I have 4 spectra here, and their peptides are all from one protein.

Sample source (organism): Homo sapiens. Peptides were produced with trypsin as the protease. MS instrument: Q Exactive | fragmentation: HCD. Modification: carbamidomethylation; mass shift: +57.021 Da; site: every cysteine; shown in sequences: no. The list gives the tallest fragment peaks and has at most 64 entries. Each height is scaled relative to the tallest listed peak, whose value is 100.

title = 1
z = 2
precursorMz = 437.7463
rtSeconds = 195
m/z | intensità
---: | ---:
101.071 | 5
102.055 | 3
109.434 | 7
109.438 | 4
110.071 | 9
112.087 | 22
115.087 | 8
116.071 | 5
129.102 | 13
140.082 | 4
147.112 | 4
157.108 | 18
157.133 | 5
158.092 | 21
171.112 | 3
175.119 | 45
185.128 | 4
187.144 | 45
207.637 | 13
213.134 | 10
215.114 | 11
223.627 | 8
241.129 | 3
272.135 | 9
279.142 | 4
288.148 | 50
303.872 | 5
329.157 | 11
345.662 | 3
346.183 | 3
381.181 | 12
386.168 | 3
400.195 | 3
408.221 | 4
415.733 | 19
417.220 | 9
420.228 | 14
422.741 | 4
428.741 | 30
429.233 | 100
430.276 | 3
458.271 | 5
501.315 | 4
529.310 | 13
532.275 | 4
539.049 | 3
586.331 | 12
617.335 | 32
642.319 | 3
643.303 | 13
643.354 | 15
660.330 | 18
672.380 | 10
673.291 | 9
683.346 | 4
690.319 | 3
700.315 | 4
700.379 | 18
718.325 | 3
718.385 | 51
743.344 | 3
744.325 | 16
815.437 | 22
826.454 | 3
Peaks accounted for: y1 (175.119), y4 (346.183), y5 (417.220), y7 (617.335), y8 (718.385), b4 (458.271), b5 (529.310), b6 (586.331), b7 (643.354), b8 (700.379), y1-H2O (157.108), y1-NH3 (158.092), y2-NH3 (215.114), y3-NH3 (272.135), y4-NH3 (329.157), y5-NH3 (400.195), b2-NH3 (241.129), b8-NH3 (683.346), a4 (430.276), a5 (501.315), a8 (672.380), parent-H2O(2+) (428.741), parent-NH3(2+) (429.233), int. LA-CO (157.133), int. LA (185.128), immonium R-NH3 (112.087)
Peptide call: RTSLAGGGR
Match confidence: very strong, 99%

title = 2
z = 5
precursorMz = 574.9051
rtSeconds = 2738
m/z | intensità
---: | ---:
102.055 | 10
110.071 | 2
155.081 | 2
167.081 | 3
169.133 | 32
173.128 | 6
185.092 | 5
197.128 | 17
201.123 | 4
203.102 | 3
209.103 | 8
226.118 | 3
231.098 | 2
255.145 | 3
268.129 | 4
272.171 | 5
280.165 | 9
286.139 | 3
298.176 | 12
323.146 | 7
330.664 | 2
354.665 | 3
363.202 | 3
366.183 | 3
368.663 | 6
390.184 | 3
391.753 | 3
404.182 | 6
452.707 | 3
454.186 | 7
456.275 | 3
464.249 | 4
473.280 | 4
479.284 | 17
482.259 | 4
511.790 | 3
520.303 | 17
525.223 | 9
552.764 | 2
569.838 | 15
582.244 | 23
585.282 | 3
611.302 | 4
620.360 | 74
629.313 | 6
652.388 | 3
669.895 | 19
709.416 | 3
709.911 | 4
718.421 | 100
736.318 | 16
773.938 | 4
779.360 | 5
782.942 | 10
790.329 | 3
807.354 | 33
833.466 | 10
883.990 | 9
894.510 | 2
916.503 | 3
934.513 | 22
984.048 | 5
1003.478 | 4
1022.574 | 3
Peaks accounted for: y2 (272.171), y6(2+) (391.753), y7(2+) (456.275), y8(2+) (520.303), y9(2+) (569.838), y10(2+) (620.360), y11(2+) (669.895), y12(2+) (718.421), y12(3+) (479.284), y13(2+) (782.942), y14(2+) (833.466), y15(2+) (883.990), y16(2+) (934.513), y17(2+) (984.048), b2 (209.103), b3 (323.146), b4 (454.186), b5 (525.223), b6 (582.244), b8 (736.318), b8(2+) (368.663), b9 (807.354), b9(2+) (404.182), b10(2+) (452.707), b11 (1003.478), b12(2+) (552.764), y2-NH3 (255.145), y5-NH3 (652.388), y7-NH3 (894.510), y8-NH3 (1022.574), y8-NH3(2+) (511.790), y12-H2O(2+) (709.416), y12-NH3(2+) (709.911), y13-H2O(2+) (773.938), b9-NH3 (790.329), a9 (779.360), int. GP (155.081), int. PV-CO (169.133), int. VT-CO (173.128), int. TT-H2O (185.092), int. PV (197.128), int. VT (201.123), int. TT (203.102), int. AGP (226.118), int. TE (231.098), int. PVT-H2O (280.165), int. PVT (298.176), int. PVTTTE (629.313), immonium E (102.055), immonium H (110.071)
Peptide call: AHNMAGPGAPVTTTEPVTVQEILQRPR
Match confidence: very strong, 99%

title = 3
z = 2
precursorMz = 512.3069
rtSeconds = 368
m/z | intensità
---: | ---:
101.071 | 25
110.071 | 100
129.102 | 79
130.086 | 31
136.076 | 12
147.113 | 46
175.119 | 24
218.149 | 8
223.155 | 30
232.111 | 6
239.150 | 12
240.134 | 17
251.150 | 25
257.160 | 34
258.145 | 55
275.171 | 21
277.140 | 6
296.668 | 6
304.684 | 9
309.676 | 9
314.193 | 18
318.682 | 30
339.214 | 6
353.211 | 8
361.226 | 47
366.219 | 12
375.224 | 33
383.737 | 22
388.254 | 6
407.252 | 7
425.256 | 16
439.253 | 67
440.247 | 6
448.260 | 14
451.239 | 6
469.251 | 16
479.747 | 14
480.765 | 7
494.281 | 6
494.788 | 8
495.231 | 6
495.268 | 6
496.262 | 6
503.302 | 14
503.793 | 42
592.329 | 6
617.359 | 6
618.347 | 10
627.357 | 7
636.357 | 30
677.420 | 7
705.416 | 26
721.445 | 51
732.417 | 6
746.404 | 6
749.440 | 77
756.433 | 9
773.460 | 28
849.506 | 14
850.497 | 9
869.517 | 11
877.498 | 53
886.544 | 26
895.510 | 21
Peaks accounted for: y1 (147.113), y2 (275.171), y3 (388.254), y5 (617.359), y6 (773.460), y7 (886.544), b2 (251.150), b3 (407.252), b5 (636.357), b5(2+) (318.682), b6 (749.440), b6(2+) (375.224), b7 (877.498), b7(2+) (439.253), y1-H2O (129.102), y1-NH3 (130.086), y2-H2O (257.160), y2-NH3 (258.145), y6-NH3 (756.433), y7-NH3 (869.517), b5-H2O (618.347), b5-H2O(2+) (309.676), b6-NH3 (732.417), b6-H2O(2+) (366.219), a2 (223.155), a6 (721.445), a7 (849.506), parent-H2O(2+) (503.302), parent-NH3(2+) (503.793), immonium Q (101.071), immonium H (110.071)
Peptide call: HLRQTIQK
Match confidence: very strong, 99%

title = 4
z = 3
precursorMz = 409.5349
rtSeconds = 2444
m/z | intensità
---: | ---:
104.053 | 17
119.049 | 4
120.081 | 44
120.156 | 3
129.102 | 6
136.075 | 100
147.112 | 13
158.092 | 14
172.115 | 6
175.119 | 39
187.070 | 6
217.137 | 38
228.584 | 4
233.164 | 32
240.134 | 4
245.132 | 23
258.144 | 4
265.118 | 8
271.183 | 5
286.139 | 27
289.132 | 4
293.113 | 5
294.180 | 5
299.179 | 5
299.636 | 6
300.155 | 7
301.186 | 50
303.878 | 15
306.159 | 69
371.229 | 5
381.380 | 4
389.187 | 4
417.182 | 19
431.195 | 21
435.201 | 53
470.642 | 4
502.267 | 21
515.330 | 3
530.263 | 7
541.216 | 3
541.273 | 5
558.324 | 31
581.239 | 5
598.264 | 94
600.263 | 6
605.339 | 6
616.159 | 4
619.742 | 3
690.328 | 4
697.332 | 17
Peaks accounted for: y1 (175.119), y2 (306.159), y3 (435.201), y4 (598.264), y4(2+) (299.636), y5 (697.332), b2 (245.132), b4 (431.195), b5 (530.263), y1-NH3 (158.092), y2-NH3 (289.132), y4-NH3 (581.239), a2 (217.137), a5 (502.267), int. EG (187.070), int. YE-CO (265.118), int. EGV (286.139), int. YE (293.113), int. IEG (300.155), immonium M (104.053), immonium Y (136.075)
Peptide call: MIEGVVYEMR
Match confidence: very strong, 99%

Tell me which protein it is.
Myosin-binding protein C, cardiac-type (MYBPC3, Q14896).

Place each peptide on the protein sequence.
RTSLAGGGR (273-281), MIEGVVYEMR (836-845), AHNMAGPGAPVTTTEPVTVQEILQRPR (946-972), HLRQTIQK (978-985).

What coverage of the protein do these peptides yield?
54/1274 residues (4%).